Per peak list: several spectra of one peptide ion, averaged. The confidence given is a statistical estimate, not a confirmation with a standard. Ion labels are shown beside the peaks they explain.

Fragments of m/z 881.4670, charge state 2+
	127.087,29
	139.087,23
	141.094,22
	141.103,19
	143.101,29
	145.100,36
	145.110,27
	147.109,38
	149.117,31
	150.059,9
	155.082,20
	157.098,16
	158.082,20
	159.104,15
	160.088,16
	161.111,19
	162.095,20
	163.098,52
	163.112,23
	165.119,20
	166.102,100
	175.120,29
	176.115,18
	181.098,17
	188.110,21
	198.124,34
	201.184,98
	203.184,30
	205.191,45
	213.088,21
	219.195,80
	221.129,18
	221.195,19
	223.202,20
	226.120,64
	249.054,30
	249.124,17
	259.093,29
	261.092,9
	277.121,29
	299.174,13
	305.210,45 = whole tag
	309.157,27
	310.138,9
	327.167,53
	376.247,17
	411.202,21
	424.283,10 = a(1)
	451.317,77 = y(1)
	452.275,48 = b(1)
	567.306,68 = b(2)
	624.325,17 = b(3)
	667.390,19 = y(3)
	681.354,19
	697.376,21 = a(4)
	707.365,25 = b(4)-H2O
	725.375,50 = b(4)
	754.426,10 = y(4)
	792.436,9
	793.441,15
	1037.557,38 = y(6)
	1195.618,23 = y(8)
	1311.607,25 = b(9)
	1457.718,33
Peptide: (itraq8)-FDGTPWSTDK(itraq8) [99%]
Protein match: Phosphoglucomutase (pgm, P36938)
Residues: 400-409

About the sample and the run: The sample was obtained from Escherichia coli. Frag. method: HCD.